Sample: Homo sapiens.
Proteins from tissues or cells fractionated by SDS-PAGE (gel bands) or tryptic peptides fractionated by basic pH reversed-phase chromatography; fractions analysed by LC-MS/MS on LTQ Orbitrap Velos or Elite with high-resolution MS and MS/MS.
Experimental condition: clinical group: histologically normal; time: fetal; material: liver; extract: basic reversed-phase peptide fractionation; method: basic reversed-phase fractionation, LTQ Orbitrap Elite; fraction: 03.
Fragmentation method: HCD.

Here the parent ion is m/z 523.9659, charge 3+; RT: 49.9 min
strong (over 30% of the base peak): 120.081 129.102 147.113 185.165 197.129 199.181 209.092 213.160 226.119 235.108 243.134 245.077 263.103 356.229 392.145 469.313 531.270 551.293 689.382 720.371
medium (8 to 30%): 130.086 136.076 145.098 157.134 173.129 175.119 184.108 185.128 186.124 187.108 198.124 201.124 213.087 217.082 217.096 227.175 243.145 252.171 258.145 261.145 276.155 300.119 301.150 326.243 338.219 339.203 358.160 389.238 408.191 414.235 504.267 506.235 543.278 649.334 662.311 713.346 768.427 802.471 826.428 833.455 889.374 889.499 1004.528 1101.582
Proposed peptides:
  NKLIPDSIGKDIEK: secure, 99%
Theoretical neutral mass: 1568.8774 Da
Error: -1.0 ppm
Intensity explained: 38%
Backbone bonds with an ion: 11 of 13
Protein match: Small ribosomal subunit protein eS1 (RPS3A, P61247)
Residues: 186-199
Peaks accounted for: y1 at 147.113, y2 at 276.155, y3 at 389.238, y4 at 504.267, y6 at 689.382, y7 at 802.471, y8 at 889.499, y9 at 1004.528, y10 at 1101.582, y10^2+ at 551.293, b2 at 243.145, b3 at 356.229, b4 at 469.313, b7 at 768.427, y1-H2O at 129.102, y1-NH3 at 130.086, y2-H2O at 258.145, b2-NH3 at 226.119, b3-H2O at 338.219, b3-NH3 at 339.203, internal PDS at 300.119, internal GKD at 301.150, internal DIE at 358.160, internal IGKD at 414.235